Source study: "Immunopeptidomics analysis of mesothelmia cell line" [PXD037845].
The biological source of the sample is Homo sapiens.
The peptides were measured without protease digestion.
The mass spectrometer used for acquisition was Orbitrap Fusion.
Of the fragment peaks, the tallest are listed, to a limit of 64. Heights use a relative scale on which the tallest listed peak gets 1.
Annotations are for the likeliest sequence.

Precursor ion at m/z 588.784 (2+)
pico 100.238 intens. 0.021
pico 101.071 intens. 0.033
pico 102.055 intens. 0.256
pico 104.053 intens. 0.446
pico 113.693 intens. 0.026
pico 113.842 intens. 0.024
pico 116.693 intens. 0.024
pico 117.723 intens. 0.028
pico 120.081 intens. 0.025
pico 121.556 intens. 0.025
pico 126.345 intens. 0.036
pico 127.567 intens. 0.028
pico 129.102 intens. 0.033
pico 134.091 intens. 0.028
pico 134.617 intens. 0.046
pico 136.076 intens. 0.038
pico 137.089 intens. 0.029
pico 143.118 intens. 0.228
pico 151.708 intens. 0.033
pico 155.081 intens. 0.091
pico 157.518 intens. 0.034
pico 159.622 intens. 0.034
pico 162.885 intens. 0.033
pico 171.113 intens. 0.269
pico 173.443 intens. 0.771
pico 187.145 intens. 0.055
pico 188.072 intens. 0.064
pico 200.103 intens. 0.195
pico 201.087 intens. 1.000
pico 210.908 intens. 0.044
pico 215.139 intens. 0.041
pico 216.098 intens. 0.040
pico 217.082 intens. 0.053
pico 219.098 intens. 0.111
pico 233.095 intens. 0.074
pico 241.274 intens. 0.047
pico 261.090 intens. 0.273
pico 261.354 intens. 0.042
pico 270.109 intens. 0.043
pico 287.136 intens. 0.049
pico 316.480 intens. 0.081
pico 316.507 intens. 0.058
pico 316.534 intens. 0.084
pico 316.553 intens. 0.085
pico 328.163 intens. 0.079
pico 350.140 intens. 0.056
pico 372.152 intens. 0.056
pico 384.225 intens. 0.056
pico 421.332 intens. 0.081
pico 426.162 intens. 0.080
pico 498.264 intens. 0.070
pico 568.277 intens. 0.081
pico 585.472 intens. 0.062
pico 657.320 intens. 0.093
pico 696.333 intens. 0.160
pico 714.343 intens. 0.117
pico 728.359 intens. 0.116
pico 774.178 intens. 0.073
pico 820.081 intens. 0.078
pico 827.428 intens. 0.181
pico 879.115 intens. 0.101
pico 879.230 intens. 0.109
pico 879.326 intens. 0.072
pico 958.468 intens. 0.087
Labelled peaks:
m/z 101.07: Q immonium
m/z 102.06: E immonium
m/z 104.05: M immonium
m/z 143.12: a2
m/z 171.11: b2
m/z 201.09: y2-H2O
m/z 219.10: y2
m/z 328.16: internal AQQ
m/z 350.14: y3
m/z 372.15: internal QQD
m/z 498.26: b5
m/z 696.33: b7-H2O
m/z 714.34: b7
m/z 827.43: b8
m/z 958.47: b9
Sequence: AVAQQDTLMEA (prob. 99%)
Molecular formula: C48H81N13O19S
Intensity explained: 46%
Taxon: Homo sapiens
Precursor neutral mass: 1175.553 Da